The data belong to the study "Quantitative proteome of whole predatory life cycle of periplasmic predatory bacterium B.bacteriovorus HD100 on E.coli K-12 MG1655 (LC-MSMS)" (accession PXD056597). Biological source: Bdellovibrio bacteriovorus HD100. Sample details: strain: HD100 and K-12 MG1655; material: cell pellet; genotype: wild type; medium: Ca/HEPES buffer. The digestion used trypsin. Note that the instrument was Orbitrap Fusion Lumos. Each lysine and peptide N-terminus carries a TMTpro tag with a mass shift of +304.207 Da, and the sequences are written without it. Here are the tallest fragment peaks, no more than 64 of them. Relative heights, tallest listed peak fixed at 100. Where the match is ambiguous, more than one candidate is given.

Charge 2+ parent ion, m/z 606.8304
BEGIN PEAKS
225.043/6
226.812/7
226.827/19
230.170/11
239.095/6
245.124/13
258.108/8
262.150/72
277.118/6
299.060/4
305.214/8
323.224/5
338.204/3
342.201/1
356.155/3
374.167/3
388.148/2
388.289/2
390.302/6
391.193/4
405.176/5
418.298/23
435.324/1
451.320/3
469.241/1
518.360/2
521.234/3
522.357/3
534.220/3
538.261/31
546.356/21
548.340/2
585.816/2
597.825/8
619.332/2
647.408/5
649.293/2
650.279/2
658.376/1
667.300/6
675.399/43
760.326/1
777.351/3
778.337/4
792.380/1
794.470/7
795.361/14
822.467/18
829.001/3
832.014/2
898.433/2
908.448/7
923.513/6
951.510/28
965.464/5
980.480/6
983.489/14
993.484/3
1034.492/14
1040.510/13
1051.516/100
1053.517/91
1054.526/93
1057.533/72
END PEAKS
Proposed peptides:
* LQEFESR (99%)
Modifications: only the fixed ones
Theoretical neutral mass: 1211.6471 Da
Cleavages seen: 5 of 6
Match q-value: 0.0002
Organism: Bdellovibrio bacteriovorus
Precursor neutral mass: 1211.646 Da
Stretches of unproven order: S6-R7
Interpreted peaks: y2 at 262.150 | y3 at 391.193 | y4 at 538.261 | y5 at 667.300 | y6 at 795.361 | b1 at 418.298 | b2 at 546.356 | b3 at 675.399 | b4 at 822.467 | b5 at 951.510 | y2-17 at 245.124 | y3-17 at 374.167 | y4-17 at 521.234 | y5-18 at 649.293 | y5-17 at 650.279 | y6-18 at 777.351 | y6-17 at 778.337 | b3-17 at 658.376 | a1 at 390.302 | a2 at 518.360 | a3 at 647.408 | a4 at 794.470 | a5 at 923.513 | precursor-18(2+) at 597.825 | int(QEF) at 405.176 | int(QEFE) at 534.220 | cleaved tag at 305.214